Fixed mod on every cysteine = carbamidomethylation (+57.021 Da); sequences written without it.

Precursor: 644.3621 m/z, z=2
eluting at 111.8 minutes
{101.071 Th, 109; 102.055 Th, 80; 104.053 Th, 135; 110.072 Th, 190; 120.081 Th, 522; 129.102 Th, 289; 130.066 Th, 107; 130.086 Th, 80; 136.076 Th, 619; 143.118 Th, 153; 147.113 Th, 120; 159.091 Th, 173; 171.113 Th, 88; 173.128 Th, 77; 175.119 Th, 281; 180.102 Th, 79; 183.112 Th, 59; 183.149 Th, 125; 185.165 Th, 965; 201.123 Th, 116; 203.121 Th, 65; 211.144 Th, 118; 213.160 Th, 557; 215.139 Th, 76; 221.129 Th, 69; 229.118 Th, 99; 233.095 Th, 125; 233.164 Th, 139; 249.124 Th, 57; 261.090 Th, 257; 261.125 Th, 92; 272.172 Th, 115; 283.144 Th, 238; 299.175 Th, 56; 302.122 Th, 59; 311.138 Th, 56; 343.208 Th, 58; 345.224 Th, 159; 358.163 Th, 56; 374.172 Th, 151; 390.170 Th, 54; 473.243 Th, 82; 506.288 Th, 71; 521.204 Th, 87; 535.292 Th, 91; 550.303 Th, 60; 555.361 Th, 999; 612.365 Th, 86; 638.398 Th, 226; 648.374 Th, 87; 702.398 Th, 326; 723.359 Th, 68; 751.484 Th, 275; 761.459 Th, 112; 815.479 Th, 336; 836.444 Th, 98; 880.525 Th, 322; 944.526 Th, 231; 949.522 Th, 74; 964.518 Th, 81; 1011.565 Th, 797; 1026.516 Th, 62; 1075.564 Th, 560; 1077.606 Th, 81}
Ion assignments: imm E = 102.06, imm M = 104.05, y1 = 175.12, a2 = 185.17, b2 = 213.16, y3 = 345.22, internal MEL = 374.17, internal ELM[+15.9949] = 390.17, b4 = 473.24, y5 = 555.36, p-CH4SO^2+ = 612.37, y6-CH4SO = 638.40, y6 = 702.40, y7-CH4SO = 751.48, y7 = 815.48, y8-CH4SO = 880.53, y8 = 944.53, y9-CH4SO = 1011.57, y9 = 1075.56
Peptide: LVMELM[+15.9949]PIGLR (near certain)
Modified residues: oxidation on M6 | Calculated mass: 1286.7091 Da | Matched intensity: 54% | Backbone bonds with an ion: 7 of 10 | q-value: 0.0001 | Protein: Sodium/mannose cotransporter SLC5A10 (Slc5a10, Q5SWY8) | Precursor neutral mass: 1286.710 Da

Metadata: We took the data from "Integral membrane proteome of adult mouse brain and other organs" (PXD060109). Sample source (organism): Mus musculus. Recorded for this sample: genotype: wild type; material: kidney; extract: integral membrane fraction (carbonate-extracted); time: adult. Peptides were produced with trypsin as the protease.